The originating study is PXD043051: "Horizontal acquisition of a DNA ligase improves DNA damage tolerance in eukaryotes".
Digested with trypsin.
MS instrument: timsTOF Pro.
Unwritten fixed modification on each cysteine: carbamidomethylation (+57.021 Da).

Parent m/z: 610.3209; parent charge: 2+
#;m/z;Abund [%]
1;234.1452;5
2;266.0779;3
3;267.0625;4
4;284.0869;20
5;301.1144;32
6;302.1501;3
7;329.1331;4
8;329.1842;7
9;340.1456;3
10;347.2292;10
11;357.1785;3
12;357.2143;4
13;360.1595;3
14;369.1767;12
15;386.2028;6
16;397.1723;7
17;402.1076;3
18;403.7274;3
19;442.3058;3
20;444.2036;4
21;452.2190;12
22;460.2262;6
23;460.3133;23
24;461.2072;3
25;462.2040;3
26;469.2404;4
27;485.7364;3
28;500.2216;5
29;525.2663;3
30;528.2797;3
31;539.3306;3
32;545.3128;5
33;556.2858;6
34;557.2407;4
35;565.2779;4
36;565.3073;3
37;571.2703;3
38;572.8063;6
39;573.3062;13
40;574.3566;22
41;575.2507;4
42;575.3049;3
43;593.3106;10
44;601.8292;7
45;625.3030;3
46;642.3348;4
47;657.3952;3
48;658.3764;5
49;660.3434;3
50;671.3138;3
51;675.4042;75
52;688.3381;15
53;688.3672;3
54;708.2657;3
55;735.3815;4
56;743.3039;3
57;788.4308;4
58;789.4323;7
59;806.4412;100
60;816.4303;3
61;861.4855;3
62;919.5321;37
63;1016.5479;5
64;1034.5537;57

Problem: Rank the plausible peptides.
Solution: GQDLMTNLLSK
Probability: 99%
Other candidates: n/a

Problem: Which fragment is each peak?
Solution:
y7+ 806.4412
y6+ 675.4042
y9+ 1034.5537
y8+ 919.5321
b3+ 301.1144
y4+ 460.3133
y5+ 574.3566
b3-NH3+ 284.0869
y3+ 347.2292
internal TNL 329.1842
b4-NH3+ 397.1723
y10-H2O++ 572.8063
internal LMTN 460.2262
y2+ 234.1452
y9-H2O+ 1016.5479
y6-NH3+ 658.3764
y7-H2O+ 788.4308
y7++ 403.7274
internal DLM 360.1595
y6-H2O+ 657.3952
internal QDL 357.1785
y4-H2O+ 442.3058
internal DLMT 461.2072
b7-NH3+ 743.3039

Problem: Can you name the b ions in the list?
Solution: b3.